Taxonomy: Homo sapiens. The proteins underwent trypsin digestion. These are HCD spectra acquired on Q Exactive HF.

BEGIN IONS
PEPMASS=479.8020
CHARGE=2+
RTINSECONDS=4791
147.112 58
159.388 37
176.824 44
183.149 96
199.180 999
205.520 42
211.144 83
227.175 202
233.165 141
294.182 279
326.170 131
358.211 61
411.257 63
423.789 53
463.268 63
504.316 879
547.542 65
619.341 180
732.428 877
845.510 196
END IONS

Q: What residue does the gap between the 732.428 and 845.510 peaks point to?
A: The spacing of 113.082 matches leucine or isoleucine (L/I), whose residue mass is 113.084.

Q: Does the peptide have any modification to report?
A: Negative.

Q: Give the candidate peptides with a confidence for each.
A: LILDPIFK (confidence 99%)

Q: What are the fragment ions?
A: 147.112 y1+; 294.182 y2+; 504.316 y4+; 619.341 y5+; 732.428 y6+; 845.510 y7+; 227.175 b2+; 199.180 a2+; 183.149 int. PI-CO; 211.144 int. PI; 326.170 int. LDP; 358.211 int. PIF

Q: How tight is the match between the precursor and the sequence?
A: The m/z should be 479.8022 in theory, so the error is -0.5 ppm.

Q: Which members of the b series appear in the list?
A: b2.

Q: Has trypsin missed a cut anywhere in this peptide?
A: None present.

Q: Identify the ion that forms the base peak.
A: mz=199.180; ion=a2+; description=the first 2 residues (LI), charge 1+, minus CO